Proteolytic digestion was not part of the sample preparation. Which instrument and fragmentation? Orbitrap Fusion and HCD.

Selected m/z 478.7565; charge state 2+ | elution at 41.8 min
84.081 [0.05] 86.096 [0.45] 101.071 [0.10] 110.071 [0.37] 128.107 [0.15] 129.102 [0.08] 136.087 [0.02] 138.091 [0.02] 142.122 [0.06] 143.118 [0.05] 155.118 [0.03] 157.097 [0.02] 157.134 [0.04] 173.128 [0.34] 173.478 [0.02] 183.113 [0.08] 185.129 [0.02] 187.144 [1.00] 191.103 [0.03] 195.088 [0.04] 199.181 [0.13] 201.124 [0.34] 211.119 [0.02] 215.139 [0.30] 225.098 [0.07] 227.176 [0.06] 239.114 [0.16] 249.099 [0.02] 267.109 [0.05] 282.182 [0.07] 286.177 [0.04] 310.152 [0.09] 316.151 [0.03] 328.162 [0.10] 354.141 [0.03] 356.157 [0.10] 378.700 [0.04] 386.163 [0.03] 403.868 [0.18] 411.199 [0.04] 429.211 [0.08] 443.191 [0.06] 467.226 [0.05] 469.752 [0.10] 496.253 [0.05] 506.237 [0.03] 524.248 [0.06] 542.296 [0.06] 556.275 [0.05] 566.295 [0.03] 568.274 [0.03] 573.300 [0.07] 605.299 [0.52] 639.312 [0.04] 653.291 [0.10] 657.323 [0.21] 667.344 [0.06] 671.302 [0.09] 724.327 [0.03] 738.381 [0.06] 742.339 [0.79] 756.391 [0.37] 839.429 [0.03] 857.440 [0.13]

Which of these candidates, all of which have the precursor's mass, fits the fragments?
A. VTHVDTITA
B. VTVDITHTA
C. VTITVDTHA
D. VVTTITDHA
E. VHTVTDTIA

Option B: VTVDITHTA. Count the b and y ions that match: 5 for A, 9 for B, 6 for C, 4 for D and 1 for E.

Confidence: very strong, 99%
Fragment matches:
86.10	imm. L/I
756.39	y7
110.07	imm. H
173.13	a2
201.12	b2
657.32	y6
857.44	y8
469.75	precursor-H2O++
328.16	y3
310.15	y3-H2O
183.11	b2-H2O
429.21	y4
282.18	b3-H2O
542.30	y5
738.38	y7-H2O
467.23	internal DITH
639.31	y6-H2O
411.20	y4-H2O
378.70	y7++
316.15	internal TVD
839.43	y8-H2O
191.10	y2